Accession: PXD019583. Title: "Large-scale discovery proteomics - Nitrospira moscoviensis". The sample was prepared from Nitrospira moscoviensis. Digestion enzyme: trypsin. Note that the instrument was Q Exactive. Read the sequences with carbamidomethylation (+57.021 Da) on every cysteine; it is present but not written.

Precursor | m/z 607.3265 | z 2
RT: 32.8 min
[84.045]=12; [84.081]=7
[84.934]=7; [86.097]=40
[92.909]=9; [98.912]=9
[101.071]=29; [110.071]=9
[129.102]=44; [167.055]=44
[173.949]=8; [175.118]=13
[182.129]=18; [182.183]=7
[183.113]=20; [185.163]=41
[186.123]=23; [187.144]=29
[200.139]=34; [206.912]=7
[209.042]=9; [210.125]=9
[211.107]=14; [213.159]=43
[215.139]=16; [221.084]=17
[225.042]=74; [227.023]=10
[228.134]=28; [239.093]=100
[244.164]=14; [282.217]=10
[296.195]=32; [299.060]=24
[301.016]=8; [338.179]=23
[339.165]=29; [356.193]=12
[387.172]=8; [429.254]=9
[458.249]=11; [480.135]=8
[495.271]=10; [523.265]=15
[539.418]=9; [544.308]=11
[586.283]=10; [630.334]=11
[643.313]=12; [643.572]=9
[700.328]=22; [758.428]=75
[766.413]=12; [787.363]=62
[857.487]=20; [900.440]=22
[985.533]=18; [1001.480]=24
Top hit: VLTISGGPGQER
Conf.: 99%
PTMs: none; Monoisotopic mass: 1212.6463 Da; Share of listed intensity explained: 29%; Bond coverage: 7 of 11; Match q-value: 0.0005; Neutral mass: 1212.638 Da
Annotation: Imm-E-18 at 84.045, Imm-L/I at 86.097, Imm-Q at 101.071, y1 at 175.118, a2 at 185.163, b2 at 213.159, b3-18 at 296.195, y5 at 586.283, y6 at 643.313, y7 at 700.328, y8 at 787.363, y9 at 900.440, y10 at 1001.480